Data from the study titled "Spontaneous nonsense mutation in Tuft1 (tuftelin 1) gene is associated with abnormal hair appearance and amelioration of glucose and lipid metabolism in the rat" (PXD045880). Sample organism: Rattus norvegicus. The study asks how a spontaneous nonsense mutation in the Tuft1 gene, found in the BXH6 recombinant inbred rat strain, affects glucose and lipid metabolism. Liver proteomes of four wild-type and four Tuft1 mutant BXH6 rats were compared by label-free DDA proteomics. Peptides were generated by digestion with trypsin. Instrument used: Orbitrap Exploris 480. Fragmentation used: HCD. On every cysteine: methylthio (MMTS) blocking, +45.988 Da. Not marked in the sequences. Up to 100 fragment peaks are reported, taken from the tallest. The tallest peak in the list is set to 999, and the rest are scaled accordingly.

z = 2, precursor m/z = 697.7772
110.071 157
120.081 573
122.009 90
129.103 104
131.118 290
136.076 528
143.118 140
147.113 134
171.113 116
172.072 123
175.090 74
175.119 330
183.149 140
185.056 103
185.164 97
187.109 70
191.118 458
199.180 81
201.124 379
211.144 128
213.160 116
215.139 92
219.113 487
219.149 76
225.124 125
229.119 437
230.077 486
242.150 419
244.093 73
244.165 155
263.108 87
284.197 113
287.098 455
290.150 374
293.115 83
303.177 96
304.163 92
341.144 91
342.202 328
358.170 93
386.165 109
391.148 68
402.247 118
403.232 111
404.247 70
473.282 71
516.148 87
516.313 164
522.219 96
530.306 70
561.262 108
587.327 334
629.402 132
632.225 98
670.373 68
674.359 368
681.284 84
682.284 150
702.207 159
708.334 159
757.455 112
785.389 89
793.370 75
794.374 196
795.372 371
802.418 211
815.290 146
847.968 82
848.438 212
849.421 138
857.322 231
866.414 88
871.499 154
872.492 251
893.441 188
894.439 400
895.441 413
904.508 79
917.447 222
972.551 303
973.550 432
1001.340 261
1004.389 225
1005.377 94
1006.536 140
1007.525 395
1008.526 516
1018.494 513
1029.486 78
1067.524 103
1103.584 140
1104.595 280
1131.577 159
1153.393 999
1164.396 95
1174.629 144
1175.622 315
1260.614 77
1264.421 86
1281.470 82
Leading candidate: IQCFCFEEQR - confident
Modified residues: only the fixed ones
Molecular formula: C58H87N15O17S4
Precursor error: +8.0 ppm
Explained intensity: 18%
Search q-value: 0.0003
Protein's organism: Rattus norvegicus
Neutral mass: 1393.540 Da
Peak annotations: y1 at 175.12 | y2 at 303.18 | y4 at 561.26 | y5 at 708.33 | y6 at 857.32 | y7 at 1004.39 | y8 at 1153.39 | y9 at 1281.47 | b2 at 242.15 | b3 at 391.15 | y9-NH3 at 1264.42 | y9-H2O^2 at 632.23 | b2-NH3 at 225.12 | imm F at 120.08
Probable co-eluting peptide: DLLVTGAYEITDQSGGAGGLR, 3+, precursor 698.36. Ions: b2 at 229.12 | b3 at 342.20 | y4 at 402.25 | y5 at 473.28 | y6 at 530.31 | y7 at 587.33 | b7 at 670.37 | y8 at 674.36 | y9 at 802.42 | y10 at 917.45 | y11 at 1018.49 | y12 at 1131.58 | y13 at 1260.61